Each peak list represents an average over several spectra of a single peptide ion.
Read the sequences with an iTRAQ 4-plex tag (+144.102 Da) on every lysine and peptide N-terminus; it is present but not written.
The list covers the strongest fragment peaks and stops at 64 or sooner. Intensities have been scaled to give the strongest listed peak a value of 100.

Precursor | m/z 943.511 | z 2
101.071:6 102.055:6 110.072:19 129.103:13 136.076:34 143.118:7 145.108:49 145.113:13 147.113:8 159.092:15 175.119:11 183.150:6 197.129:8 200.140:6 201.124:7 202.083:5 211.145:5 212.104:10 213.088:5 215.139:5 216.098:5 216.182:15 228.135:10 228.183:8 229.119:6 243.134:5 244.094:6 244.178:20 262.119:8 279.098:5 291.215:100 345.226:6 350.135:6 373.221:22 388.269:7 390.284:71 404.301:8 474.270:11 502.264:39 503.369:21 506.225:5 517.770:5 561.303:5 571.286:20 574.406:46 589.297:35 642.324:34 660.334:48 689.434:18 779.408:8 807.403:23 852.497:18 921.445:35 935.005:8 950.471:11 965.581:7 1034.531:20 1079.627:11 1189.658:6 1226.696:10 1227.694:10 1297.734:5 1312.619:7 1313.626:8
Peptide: VEESAFNLYDAIVK - 99%
Chemical formula: C81[13C]6H136N18[15N]2O26
Calculated mass: 1885.0077 Da
Fragment annotation:
101.071 6 unknown
102.055 6 imm(E)
110.072 19 unknown
129.103 13 unknown
136.076 34 imm(Y)
143.118 7 unknown
145.108 49 intact tag
145.113 13 unknown
147.113 8 unknown
159.092 15 unknown
175.119 11 unknown
183.150 6 unknown
197.129 8 unknown
200.140 6 int NL-CO
201.124 7 unknown
202.083 5 unknown
211.145 5 unknown
212.104 10 unknown
213.088 5 unknown
215.139 5 unknown
216.098 5 unknown
216.182 15 a1
228.135 10 int NL
228.183 8 unknown
229.119 6 unknown
243.134 5 unknown
244.094 6 unknown
244.178 20 b1
262.119 8 int FN
279.098 5 int YD
291.215 100 y1
345.226 6 a2
350.135 6 int YDA
373.221 22 b2
388.269 7 unknown
390.284 71 y2
404.301 8 unknown
474.270 11 a3
502.264 39 b3
503.369 21 y3
506.225 5 int NLYD
517.770 5 unknown
561.303 5 a4
571.286 20 b4-H2O
574.406 46 y4
589.297 35 b4
642.324 34 b5-H2O
660.334 48 b5
689.434 18 y5
779.408 8 a6
807.403 23 b6
852.497 18 y6
921.445 35 b7
935.005 8 prec-NH3^2+
950.471 11 unknown
965.581 7 y7
1034.531 20 b8
1079.627 11 y8
1189.658 6 unknown
1226.696 10 y9
1227.694 10 y9 isotope
1297.734 5 y10
1312.619 7 b10
1313.626 8 b10 isotope

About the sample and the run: Source organism: Plasmodium falciparum. Dissociation method: HCD.